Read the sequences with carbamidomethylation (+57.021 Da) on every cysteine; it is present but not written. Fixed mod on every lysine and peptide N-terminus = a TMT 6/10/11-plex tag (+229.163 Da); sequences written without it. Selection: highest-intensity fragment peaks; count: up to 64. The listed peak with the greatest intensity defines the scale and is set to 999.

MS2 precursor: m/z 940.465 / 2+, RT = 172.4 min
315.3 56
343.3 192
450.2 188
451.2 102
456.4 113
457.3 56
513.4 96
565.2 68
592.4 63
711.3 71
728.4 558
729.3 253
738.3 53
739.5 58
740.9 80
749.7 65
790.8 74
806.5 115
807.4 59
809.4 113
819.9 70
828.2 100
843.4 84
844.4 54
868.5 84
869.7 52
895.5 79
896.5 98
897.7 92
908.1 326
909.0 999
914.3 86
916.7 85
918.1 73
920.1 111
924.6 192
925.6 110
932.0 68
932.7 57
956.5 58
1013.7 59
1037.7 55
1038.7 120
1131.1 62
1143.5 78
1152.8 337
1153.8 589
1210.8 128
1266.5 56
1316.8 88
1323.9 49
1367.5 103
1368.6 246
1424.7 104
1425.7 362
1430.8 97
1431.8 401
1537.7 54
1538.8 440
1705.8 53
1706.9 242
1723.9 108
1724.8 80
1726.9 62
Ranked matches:
1) LLGPQWLDYDCDR, probability 99%
Elemental formula: C81[13C]4H127N20[15N]O25S
Share of listed intensity explained: 32%
Bond coverage: 9 of 12
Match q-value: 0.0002
From protein: MTOR-associated protein MEAK7 (MEAK7, Q6P9B6)
Protein positions: 181-193
Species: Homo sapiens
Observed mass: 1878.915 Da
Explained peaks: {"a1": 315.3, "b1": 343.3, "y3": 450.2, "b2": 456.4, "b3": 513.4, "y4": 565.2, "b4-H2O": 592.4, "y5-NH3": 711.3, "y5": 728.4, "y5 isotope": 729.3, "y6": 843.4, "y6 isotope": 844.4, "b6": 924.6, "b6 isotope": 925.6, "y7": 956.5, "b7": 1037.7, "b8": 1152.8, "y10": 1367.5, "y11": 1424.7, "b10": 1430.8, "y12": 1537.7, "b12": 1705.8}

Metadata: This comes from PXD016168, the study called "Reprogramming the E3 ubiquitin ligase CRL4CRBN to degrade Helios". The sample was sourced from Homo sapiens. Conditions of this sample: run type: fraction series; strain: Jurkat; material: cells; health: T-cell acute lymphoblastic leukemia cell line; time: 4 hours; tmt channels: vehicle (DMSO) x3, ALV1 1 µM, ALV2 1 µM; fraction: 15. Protein digestion was performed with trypsin. Instrument: Orbitrap Fusion Lumos, CID. The fragment scans are low resolution (about ±0.5 m/z).